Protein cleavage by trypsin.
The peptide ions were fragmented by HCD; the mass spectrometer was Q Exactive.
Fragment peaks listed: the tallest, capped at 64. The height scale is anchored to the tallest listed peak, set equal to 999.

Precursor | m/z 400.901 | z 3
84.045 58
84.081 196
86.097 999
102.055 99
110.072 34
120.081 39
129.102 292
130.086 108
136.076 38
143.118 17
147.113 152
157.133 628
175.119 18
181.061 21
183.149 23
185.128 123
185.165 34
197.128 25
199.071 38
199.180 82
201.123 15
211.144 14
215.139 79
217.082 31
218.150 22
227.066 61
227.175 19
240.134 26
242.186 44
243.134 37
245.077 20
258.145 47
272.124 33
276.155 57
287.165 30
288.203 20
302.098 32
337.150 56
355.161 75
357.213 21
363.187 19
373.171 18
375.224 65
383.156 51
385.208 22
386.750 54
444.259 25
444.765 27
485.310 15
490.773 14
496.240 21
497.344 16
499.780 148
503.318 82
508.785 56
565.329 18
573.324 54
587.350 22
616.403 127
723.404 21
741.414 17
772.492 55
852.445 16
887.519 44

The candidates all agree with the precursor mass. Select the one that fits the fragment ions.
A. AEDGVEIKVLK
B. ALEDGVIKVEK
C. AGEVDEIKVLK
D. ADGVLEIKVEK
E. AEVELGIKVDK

It's B: ALEDGVIKVEK. b and y ion matches: 2 for A, 12 for B, 2 for C, 6 for D and 4 for E.

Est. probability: 0.99
Marked peaks: E-H2O immonium at 84.045; K-NH3 immonium at 84.081; L/I immonium at 86.097; E immonium at 102.055; y1-H2O+ at 129.102; y1-NH3+ at 130.086; y1+ at 147.113; a2+ at 157.133; b2+ at 185.128; internal LE-CO at 215.139; internal ED-CO at 217.082; internal ED-H2O at 227.066; internal IK at 242.186; internal LE at 243.134; internal ED at 245.077; y2-H2O+ at 258.145; internal DGV at 272.124; y2+ at 276.155; internal EDG at 302.098; y3-H2O+ at 357.213; y3+ at 375.224; internal DGVI at 385.208; y7++ at 386.750; y8++ at 444.259; y8++ iso1 at 444.765; y4-H2O+ at 485.310; y9-H2O++ at 499.780; y4+ at 503.318; y9++ at 508.785; y10++ at 565.329; y5+ at 616.403; y7+ at 772.492; y8+ at 887.519